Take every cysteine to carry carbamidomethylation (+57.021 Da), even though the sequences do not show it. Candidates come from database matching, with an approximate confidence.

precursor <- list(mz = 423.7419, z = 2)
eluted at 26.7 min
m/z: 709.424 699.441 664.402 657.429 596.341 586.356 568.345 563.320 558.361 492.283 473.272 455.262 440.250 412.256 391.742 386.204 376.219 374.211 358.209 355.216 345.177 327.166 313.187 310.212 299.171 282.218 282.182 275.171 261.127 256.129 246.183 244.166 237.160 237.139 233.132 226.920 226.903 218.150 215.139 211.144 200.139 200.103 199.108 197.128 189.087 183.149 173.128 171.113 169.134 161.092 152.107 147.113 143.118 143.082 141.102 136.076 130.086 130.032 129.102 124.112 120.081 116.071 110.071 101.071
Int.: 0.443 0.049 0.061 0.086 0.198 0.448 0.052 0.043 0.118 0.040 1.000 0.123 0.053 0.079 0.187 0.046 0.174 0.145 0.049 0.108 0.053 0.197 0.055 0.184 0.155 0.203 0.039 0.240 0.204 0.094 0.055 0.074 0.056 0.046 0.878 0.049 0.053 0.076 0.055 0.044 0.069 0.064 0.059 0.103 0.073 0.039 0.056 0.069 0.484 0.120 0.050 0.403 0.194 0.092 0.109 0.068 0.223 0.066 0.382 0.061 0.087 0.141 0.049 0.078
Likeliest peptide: M[Oxidation]ILPTGAK, secure
Calculated monoisotopic mass: 845.4681 Da; Explained intensity: 59%; Backbone bonds with an ion: 7 of 7; Measured neutral mass: 845.469 Da; Peptide ends: one end was not made by the enzyme; Order not fixed by the main ion series: none
Marked peaks: 129.10 y(1)-H2O, 130.09 y(1)-NH3, 147.11 y(1), 171.11 internal-PT-CO, 183.15 internal-LP-CO, 197.13 b(2)-CH4SO, 199.11 internal-PT, 200.14 y(2)-H2O, 211.14 internal-LP, 218.15 y(2), 233.13 a(2), 237.14 y(5)²⁺, 256.13 internal-PTG, 261.13 b(2), 275.17 y(3), 310.21 b(3)-CH4SO, 327.17 internal-PTGA, 358.21 y(4)-H2O, 374.21 b(3), 376.22 y(4), 391.74 p-CH4SO²⁺, 455.26 y(5)-H2O, 473.27 y(5), 568.35 y(6)-H2O, 586.36 y(6), 699.44 y(7)

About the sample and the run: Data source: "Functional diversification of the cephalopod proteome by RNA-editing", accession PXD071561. The sample derives from Doryteuthis pealeii. Protein digestion was performed with trypsin. Which instrument and fragmentation? Orbitrap Exploris 480 and HCD.